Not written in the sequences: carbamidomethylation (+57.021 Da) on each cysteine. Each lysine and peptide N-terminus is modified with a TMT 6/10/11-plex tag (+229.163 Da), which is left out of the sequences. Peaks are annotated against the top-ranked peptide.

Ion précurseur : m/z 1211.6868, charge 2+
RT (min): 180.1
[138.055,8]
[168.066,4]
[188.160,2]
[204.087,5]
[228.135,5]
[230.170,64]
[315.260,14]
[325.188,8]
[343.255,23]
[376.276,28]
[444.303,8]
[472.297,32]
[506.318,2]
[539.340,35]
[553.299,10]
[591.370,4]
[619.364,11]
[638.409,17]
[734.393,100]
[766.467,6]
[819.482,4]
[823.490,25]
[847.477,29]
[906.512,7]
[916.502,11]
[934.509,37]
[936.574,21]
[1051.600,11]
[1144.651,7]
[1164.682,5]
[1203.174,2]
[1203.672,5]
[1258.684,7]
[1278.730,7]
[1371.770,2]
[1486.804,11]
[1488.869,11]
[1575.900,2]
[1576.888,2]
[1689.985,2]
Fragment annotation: 376.276 y1, 539.340 y2, 638.409 y3, 766.467 y4, 823.490 y5, 936.574 y6, 1051.600 y7, 1164.682 y8, 1278.730 y9, 1488.869 y11, 1575.900 y12, 343.255 b1, 472.297 b2, 619.364 b3, 734.393 b4, 847.477 b5, 934.509 b6, 1144.651 b8, 1258.684 b9, 1371.770 b10, 1486.804 b11, 916.502 b6-H2O, 315.260 a1, 444.303 a2, 591.370 a3, 819.482 a5, 906.512 a6, 1203.174 parent-NH3²⁺, 228.135 internal-LN, 325.188 internal-PLN, 553.299 internal-PLNLD, 230.170 intact tag, 1203.672 parent-NH3²⁺ iso1
Best match: LEFDLSPLNLDIGQVYK
Confidence: 99%
Other contenders: none
PTMs: only the fixed ones | Mass error: +1.2 ppm | Cleavages seen: 15 of 16 | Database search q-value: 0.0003 | Species: Homo sapiens | Order not fixed by the main ion series: P7-L8

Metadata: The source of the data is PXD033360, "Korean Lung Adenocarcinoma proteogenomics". This one is from Homo sapiens. Sample conditions: material: lung tissue; clinical group: never-smoker lung adenocarcinoma without EGFR or ALK alteration; extract: tryptic peptides, high-pH reversed-phase fraction, global proteome; fraction: 12. Protease used: trypsin. Fragment spectra were generated by HCD and measured on Q Exactive.